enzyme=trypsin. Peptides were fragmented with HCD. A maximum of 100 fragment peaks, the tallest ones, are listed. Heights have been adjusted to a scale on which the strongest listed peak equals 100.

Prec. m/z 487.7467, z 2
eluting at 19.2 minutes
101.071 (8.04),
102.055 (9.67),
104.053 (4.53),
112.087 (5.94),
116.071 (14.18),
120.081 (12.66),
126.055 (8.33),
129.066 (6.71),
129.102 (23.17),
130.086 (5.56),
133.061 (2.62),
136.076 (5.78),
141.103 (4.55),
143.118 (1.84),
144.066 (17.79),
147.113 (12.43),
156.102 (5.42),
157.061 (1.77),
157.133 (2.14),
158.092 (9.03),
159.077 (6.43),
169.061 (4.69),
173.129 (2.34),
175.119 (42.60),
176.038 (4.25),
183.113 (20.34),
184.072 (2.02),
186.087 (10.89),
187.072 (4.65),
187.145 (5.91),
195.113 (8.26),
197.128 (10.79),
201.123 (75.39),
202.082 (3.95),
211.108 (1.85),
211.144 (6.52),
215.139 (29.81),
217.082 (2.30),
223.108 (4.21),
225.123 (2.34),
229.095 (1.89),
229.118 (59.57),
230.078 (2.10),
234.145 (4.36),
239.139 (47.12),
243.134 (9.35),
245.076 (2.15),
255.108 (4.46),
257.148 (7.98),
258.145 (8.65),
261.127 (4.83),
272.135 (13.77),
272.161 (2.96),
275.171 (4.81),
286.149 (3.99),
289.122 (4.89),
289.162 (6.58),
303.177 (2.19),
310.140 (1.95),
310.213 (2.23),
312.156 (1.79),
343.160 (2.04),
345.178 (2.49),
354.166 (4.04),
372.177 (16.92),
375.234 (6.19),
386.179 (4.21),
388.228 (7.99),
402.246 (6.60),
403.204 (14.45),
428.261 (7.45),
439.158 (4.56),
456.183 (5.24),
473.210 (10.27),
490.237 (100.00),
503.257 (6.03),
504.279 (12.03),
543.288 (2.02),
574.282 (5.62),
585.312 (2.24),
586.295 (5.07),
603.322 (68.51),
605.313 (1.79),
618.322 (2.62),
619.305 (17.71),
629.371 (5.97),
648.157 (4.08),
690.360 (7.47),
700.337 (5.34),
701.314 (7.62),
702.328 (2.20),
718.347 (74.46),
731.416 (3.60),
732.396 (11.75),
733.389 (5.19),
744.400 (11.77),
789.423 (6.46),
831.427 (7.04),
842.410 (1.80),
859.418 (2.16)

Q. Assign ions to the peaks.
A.
* 175.119 = y1
* 289.162 = y2
* 403.204 = y3
* 490.237 = y4
* 603.322 = y5
* 718.347 = y6
* 831.427 = y7
* 144.066 = b1
* 257.148 = b2
* 372.177 = b3
* 158.092 = y1-NH3
* 272.135 = y2-NH3
* 386.179 = y3-NH3
* 473.210 = y4-NH3
* 585.312 = y5-H2O
* 586.295 = y5-NH3
* 700.337 = y6-H2O
* 701.314 = y6-NH3
* 239.139 = b2-H2O
* 354.166 = b3-H2O
* 116.071 = a1
* 173.129 = int. IS-CO
* 183.113 = int. IS-H2O
* 184.072 = int. SN-H2O
* 201.123 = int. IS
* 202.082 = int. SN
* 229.095 = int. NN
* 229.118 = int. LD
* 112.087 = imm. R-NH3

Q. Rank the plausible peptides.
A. {"(+42.01)-TLDISNNR": "high"}

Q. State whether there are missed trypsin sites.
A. The peptide contains none.

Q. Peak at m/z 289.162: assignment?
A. m/z 289.162 is identified as y2, representing the last 2 residues (NR), charge 1+.

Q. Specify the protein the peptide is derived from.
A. Oligodendrocyte-myelin glycoprotein (OMG, P23515), residues 82 to 89.

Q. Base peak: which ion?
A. Peak at m/z 490.237, assigned y4: the last 4 residues (SNNR), charge 1+.